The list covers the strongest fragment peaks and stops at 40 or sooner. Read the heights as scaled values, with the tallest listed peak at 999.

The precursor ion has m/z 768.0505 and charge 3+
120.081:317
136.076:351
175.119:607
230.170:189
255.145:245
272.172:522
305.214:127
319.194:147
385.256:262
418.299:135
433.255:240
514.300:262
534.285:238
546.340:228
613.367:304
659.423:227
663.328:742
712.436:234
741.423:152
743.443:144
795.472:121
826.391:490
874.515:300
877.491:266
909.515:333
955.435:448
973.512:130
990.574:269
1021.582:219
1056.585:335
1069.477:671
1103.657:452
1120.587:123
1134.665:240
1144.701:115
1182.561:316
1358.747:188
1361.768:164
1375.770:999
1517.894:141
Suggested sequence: (tmtpro)-NDEYENLFNM(ox)VVEIPR
Confidence: 99%
Error: +1.1 ppm
Backbone bonds with an ion: 13 of 15
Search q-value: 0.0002
Neutral mass: 2301.130 Da
Order taken from the database: N1-D2, N9-M10
Peak annotations: 120.081 [immonium F], 136.076 [immonium Y], 175.119 [y1], 255.145 [y2-NH3], 272.172 [y2], 305.214 [tag ion], 385.256 [y3], 514.300 [y4], 534.285 [b2], 613.367 [y5], 663.328 [b3], 712.436 [y6], 795.472 [y7-CH4SO], 826.391 [b4], 909.515 [y8-CH4SO], 955.435 [b5], 973.512 [y8], 1056.585 [y9-CH4SO], 1069.477 [b6], 1120.587 [y9], 1182.561 [b7]

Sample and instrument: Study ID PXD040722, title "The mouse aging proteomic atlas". Derived from Mus musculus. The sample: strain: C57BL/6J; genotype: wild type; mixed in run: ages 6, 15, 24 and 30 months. The protease used was trypsin. Acquisition instrument: Orbitrap Fusion Lumos.